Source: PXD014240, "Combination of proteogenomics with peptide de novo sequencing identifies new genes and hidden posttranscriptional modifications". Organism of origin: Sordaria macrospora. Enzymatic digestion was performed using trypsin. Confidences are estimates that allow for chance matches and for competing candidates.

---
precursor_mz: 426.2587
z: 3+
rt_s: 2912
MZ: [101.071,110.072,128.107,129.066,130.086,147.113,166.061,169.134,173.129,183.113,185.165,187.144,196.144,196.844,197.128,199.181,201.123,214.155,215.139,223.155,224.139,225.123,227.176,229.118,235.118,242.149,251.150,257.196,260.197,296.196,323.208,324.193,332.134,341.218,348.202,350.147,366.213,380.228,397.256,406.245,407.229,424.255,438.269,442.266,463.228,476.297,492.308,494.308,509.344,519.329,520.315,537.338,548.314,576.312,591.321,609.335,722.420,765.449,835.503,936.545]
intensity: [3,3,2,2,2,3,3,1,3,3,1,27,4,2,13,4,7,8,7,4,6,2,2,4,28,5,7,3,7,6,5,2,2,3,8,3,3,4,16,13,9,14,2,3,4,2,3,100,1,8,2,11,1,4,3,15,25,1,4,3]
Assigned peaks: 147.113 = y1 | 260.197 = y2 | 397.256 = y3 | 494.308 = y4 | 609.335 = y5 | 722.420 = y6 | 835.503 = y7 | 936.545 = y8 | 242.149 = b2 | 341.218 = b3 | 442.266 = b4 | 130.086 = y1-NH3 | 380.228 = y3-NH3 | 476.297 = y4-H2O | 591.321 = y5-H2O | 224.139 = b2-H2O | 225.123 = b2-NH3 | 323.208 = b3-H2O | 324.193 = b3-NH3 | 424.255 = b4-H2O | 537.338 = b5-H2O | 765.449 = b7-H2O | 101.071 = a1 | 214.155 = a2 | 173.129 = int(VT-CO) | 183.113 = int(VT-H2O) | 187.144 = int(TI-CO) | 197.128 = int(TI-H2O) | 199.181 = int(II-CO) | 201.123 = int(VT) | 215.139 = int(TI) | 223.155 = int(HI-CO) | 227.176 = int(II) | 229.118 = int(ID) | 235.118 = int(PH) | 251.150 = int(HI) | 348.202 = int(PHI) | 350.147 = int(DPH) | 463.228 = int(IDPH) | 110.072 = immonium H
ID: QLVTIIDPHIK (99%)
Monoisotopic mass: 1275.7551 Da; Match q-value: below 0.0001; Protein match: alpha-glucosidase (SMACR_04391, A0A8S8ZR79); Residues the ladder does not order: Q1-L2